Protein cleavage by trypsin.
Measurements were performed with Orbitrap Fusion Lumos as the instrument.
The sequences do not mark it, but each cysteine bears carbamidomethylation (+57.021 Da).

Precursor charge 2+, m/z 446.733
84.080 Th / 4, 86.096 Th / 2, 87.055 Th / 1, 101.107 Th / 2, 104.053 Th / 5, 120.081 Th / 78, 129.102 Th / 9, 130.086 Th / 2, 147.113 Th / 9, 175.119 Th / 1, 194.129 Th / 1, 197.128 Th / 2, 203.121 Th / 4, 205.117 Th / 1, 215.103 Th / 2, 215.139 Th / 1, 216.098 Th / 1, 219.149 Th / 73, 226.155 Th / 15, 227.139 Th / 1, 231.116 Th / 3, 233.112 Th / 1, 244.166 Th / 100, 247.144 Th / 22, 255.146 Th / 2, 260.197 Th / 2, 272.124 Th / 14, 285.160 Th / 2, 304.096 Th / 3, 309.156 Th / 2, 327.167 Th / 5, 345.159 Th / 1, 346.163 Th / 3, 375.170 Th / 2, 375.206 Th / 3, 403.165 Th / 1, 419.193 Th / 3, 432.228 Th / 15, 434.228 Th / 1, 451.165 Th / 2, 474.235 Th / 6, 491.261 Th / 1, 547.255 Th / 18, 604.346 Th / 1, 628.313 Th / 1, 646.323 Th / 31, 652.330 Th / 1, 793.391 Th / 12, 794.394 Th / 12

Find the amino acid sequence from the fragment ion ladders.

Taking the precursor at m/z 446.733 with its charge of 2+, we get a neutral mass of 891.451 Da.

y ladder, read from the C-terminal end, beginning with water plus a proton (19.018):
y1 147.113: +128.095 = K
y2 244.166: +97.053 = P
y3 375.206: +131.040 = M
y4 432.228: +57.022 = G
y5 547.255: +115.027 = tentatively D
y6 646.323: +99.068 = V
y7 793.391: +147.068 = F
From the final y ion to the whole peptide (MH+): 99.07 = V

Together the steps give VFV[gap 115.027]GMPK, with each open stretch written as its mass.

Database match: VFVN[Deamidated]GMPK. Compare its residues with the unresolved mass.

115.027: N[Deamidated], 115.027 by calculation
Total: 891.452 Da calculated, 891.451 Da from the precursor.

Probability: 0.99
Explained peaks:
- imm(K-NH3), 84.080
- imm(K), 101.107
- imm(M), 104.053
- imm(F), 120.081
- y1-H2O, 129.102
- y1-NH3, 130.086
- y1, 147.113
- internal VN[Deamidated], 215.103
- a2, 219.149
- y2-H2O, 226.155
- y2-NH3, 227.139
- y2, 244.166
- b2, 247.144
- internal VN[Deamidated]G, 272.124
- internal N[Deamidated]GM, 304.096
- y3, 375.206
- internal VN[Deamidated]GM, 403.165
- internal FVN[Deamidated]G, 419.193
- y4, 432.228
- y5, 547.255
- y6, 646.323
- y7, 793.391
- y7 isotope, 794.394